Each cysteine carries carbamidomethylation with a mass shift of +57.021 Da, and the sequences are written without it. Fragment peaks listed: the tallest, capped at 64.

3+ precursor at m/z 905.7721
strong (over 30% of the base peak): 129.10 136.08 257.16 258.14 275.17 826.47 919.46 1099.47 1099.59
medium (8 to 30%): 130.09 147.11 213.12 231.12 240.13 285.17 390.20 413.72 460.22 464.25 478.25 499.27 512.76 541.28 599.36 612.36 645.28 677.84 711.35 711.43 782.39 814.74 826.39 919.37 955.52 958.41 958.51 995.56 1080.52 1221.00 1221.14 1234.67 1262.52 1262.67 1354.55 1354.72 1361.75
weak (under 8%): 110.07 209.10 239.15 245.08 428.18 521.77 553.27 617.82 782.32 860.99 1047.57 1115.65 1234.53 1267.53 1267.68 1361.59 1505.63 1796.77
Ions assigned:
| m/z | ion |
|---|---|
| 110.07 | imm(H) |
| 129.10 | y1-H2O |
| 130.09 | y1-NH3 |
| 136.08 | imm(Y) |
| 147.11 | y1 |
| 257.16 | y2-H2O |
| 258.14 | y2-NH3 |
| 275.17 | y2 |
| 285.17 | b3 |
| 390.20 | y3 |
| 413.72 | b8++ |
| 460.22 | y8++ |
| 478.25 | b9++ |
| 826.39 | b16-NH3++ |
Best hit: AGRVDLVDESGYVSGYKHAGTYDQK (confidence 0.90)
Modified residues: none | Formula: C118H179N33O41 | Calculated mass: 2714.2936 Da | Precursor mass error: +0.3 ppm | Share of listed intensity explained: 35% | Precursor neutral mass: 2714.294 Da | Residues whose order the peaks leave open: A1-R3, V4-D8, S10-K17, H18-Y22

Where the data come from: The sample under study is from Homo sapiens. Sample details: clinical group: histologically normal; time: adult; material: frontal cortex; extract: basic reversed-phase peptide fractionation; method: basic reversed-phase fractionation, LTQ Orbitrap Elite; fraction: 23. enzyme=trypsin. Dissociation method: HCD.